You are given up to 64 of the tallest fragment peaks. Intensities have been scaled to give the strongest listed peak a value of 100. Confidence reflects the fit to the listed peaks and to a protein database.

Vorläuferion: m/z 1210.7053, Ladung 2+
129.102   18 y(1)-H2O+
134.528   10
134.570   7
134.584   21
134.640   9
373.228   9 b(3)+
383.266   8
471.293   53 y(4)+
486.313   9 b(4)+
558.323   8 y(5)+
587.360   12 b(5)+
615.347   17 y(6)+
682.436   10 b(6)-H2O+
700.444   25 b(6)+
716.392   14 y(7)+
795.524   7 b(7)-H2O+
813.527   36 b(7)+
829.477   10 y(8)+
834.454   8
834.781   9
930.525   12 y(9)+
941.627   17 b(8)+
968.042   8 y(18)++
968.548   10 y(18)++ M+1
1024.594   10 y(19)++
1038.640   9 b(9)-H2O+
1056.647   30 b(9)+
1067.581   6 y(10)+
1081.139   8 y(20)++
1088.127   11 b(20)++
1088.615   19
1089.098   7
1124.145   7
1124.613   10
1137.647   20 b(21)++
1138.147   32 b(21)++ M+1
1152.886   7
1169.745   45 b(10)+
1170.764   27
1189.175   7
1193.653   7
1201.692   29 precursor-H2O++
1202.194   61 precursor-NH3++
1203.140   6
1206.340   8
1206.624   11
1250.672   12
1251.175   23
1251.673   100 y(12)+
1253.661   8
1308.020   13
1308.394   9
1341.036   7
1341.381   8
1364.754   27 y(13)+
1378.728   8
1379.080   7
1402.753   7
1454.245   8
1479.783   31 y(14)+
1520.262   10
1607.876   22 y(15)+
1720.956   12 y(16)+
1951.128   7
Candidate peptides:
- MKLLTLLKDLPSHTLTGSPQVK (0.99)
Mods: none
Molecular formula: C109H190N28O31S
Calculated mass: 2419.3873 Da
Mass error: +3.6 ppm
Share of listed intensity explained: 70%
Bonds covered: 18 of 21
Source protein: UDP-N-acetylmuramoyl-L-alanyl-D-glutamate--2,6-diaminopimelate ligase (murE, B2UPL3)
Location: 1-22
Taxon: Akkermansia muciniphila
Stretches of unproven order: M1-K2, P11-S12, P19-Q20

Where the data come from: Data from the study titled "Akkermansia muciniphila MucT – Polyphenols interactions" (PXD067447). The sample is from Akkermansia muciniphila ATCC BAA-835. Conditions of this sample: strain: MucT (ATCC BAA-835); material: cells; medium: basal medium; treatment: vehicle control; time: 12 h. Enzyme used for proteolysis: trypsin. Fragmentation was carried out by HCD, with Orbitrap Exploris 480 as the instrument.